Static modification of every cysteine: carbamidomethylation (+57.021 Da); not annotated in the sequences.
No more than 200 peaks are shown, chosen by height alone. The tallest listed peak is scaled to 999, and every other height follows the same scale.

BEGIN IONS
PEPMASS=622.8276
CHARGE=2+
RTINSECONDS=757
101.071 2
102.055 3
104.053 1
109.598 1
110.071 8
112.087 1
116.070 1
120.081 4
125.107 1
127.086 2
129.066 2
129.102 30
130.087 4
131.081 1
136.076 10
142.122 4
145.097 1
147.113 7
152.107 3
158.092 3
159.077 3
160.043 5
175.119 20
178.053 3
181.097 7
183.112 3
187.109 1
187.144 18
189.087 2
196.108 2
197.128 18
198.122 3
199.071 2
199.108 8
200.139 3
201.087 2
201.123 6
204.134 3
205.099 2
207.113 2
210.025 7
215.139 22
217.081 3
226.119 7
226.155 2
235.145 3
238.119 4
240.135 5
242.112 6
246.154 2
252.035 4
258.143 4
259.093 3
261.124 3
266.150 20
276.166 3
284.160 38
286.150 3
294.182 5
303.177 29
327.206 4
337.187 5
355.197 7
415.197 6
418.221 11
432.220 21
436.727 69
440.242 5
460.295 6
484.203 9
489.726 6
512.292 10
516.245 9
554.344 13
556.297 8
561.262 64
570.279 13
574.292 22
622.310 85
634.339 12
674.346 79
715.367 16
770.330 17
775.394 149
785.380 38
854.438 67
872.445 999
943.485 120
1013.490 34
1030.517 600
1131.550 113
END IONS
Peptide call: LTSAPTIEEQR
How sure: 0.99
Alternatives: none
PTMs: none
Molecular formula: C52H89N15O20
Intensity explained: 80%
Cleavages seen: 9 of 10
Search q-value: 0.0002
Source protein: Betaine lipid synthase (PPAR00522_LOCUS6314, A0A7S0URH5)
Position in protein: 441-451
Observed mass: 1243.641 Da
Peak identities: 175.12 y1 +R, 303.18 y2 +Q, 432.22 y3 +E, 561.26 y4 +E, 674.35 y5 +I, 775.39 y6 +T, 872.45 y7 +P, 436.73 y7^2, 943.49 y8 +A, 1030.52 y9 +S, 215.14 b2 +LT, 158.09 y1-NH3, 286.15 y2-NH3, 415.20 y3-NH3, 854.44 y7-H2O, 1013.49 y9-NH3, 197.13 b2-H2O, 284.16 b3-H2O, 355.20 b4-H2O, 187.14 a2, 131.08 SA-CO internal, 159.08 SA internal, 181.10 PT-H2O internal, 189.09 TS internal, 199.11 PT internal, 259.09 EE internal, 570.28 PTIEE internal, 101.07 imm Q, 102.06 imm E, 112.09 imm R-NH3

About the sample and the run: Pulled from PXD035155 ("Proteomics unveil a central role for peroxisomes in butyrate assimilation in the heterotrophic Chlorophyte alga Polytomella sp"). organism=Polytomella sp. SAG 198.80. Protein digestion was performed with trypsin. Source instrument: Q Exactive HF.